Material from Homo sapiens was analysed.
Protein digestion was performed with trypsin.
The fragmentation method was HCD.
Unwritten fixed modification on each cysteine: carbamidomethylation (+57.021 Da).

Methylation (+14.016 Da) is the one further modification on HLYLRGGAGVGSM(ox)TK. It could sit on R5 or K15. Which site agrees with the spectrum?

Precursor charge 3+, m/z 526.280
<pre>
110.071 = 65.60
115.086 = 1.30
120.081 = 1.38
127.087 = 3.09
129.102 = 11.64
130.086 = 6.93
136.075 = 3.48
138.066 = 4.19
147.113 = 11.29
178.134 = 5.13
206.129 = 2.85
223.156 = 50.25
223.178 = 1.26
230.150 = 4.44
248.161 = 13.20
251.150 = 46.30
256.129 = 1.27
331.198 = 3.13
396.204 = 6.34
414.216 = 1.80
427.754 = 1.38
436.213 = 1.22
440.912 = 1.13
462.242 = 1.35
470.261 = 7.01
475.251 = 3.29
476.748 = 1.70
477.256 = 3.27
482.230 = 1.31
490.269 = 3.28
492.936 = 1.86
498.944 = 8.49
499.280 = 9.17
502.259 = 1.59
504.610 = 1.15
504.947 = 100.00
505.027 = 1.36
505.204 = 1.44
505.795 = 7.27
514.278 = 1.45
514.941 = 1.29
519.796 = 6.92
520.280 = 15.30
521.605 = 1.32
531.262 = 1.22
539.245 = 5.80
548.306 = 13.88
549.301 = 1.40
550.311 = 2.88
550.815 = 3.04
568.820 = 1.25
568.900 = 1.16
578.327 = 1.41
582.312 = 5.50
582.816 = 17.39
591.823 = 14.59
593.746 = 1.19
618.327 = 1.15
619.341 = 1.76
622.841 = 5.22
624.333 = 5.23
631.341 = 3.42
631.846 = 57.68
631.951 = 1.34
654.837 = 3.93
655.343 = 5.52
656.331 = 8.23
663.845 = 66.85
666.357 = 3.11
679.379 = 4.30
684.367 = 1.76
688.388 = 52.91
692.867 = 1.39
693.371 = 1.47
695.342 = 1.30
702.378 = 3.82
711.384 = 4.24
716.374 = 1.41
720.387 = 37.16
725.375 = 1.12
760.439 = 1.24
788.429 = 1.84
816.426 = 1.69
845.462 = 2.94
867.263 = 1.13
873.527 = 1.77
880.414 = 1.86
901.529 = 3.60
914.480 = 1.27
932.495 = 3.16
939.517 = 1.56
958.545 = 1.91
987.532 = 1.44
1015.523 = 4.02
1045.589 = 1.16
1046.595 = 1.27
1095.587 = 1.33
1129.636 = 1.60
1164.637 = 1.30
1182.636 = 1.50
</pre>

There is a fit between y2 at 248.161, b11^2 at 548.306 and b12^2 at 591.823 and R5, and none between y2 at 248.161, b11^2 at 548.306 and b12^2 at 591.823 and K15. R5 is the modified position, so the peptide reads HLYLR(me)GGAGVGSM(ox)TK.

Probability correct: 99%
Assignments:
ion	m/z
y1	147.113
y2	248.161
y4	482.230
y5	539.245
y7	695.342
y10	880.414
y12^2	582.312
y13^2	663.845
y14^2	720.387
b2	251.150
b3	414.216
b9	939.517
b9^2	470.261
b10^2	519.796
b11^2	548.306
b12	1182.636
b12^2	591.823
y1-H2O	129.102
y1-NH3	130.086
y2-H2O	230.150
y3-CH4SO	331.198
y5-CH4SO	475.251
y7-CH4SO	631.341
y8-CH4SO	702.378
y10-CH4SO	816.426
y12-CH4SO^2	550.311
y13-CH4SO^2	631.846
y13-H2O^2	654.837
y14-CH4SO^2	688.388
y14-H2O^2	711.384
b3-H2O	396.204
b12-H2O	1164.637
b12-H2O^2	582.816
b13-H2O^2	656.331
a2	223.156
precursor-CH4SO^3	504.947
precursor-H2O^3	520.280
immonium H	110.071
immonium Y	136.075
y12-CH4SO^2 isotope	550.815
y13-H2O^2 isotope	655.343